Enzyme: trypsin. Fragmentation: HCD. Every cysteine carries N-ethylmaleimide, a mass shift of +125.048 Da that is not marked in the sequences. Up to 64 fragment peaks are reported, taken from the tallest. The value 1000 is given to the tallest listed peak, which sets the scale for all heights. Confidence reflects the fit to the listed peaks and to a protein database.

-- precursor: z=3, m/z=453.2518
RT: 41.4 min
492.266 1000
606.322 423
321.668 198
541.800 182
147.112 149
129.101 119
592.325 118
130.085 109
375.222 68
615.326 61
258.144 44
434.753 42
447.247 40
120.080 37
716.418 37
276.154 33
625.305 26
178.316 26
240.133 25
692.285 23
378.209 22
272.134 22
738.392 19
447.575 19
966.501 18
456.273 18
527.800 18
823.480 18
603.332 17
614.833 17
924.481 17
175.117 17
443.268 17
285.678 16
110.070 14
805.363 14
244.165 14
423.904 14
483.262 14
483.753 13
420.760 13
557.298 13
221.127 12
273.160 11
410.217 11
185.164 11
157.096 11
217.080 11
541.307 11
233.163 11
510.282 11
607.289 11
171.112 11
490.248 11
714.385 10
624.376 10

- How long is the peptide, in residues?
  Length: 11 residues.

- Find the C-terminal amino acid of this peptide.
  Lysine, written K.

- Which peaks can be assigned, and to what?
  129.101: y1-H2O | 130.085: y1-NH3 | 147.112: y1 | 258.144: y2-H2O | 272.134: b2 | 276.154: y2 | 321.668: b5²⁺ | 375.222: y3 | 378.209: b6²⁺ | 434.753: b7²⁺ | 447.247: parent-H2O³⁺ | 447.575: parent-NH3³⁺ | 483.262: b8-H2O²⁺ | 483.753: b8-NH3²⁺ | 490.248: y4 | 492.266: b8²⁺ | 541.800: b9²⁺ | 603.332: y5 | 606.322: b10²⁺ | 625.305: b5-NH3 | 716.418: y6 | 738.392: b6-NH3 | 966.501: b8-NH3

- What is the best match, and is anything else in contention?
  RDRVDLLDVEK, almost certain

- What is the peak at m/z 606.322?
  That's b10²⁺ at m/z 606.322, in other words the first 10 residues (RDRVDLLDVE), charge 2+.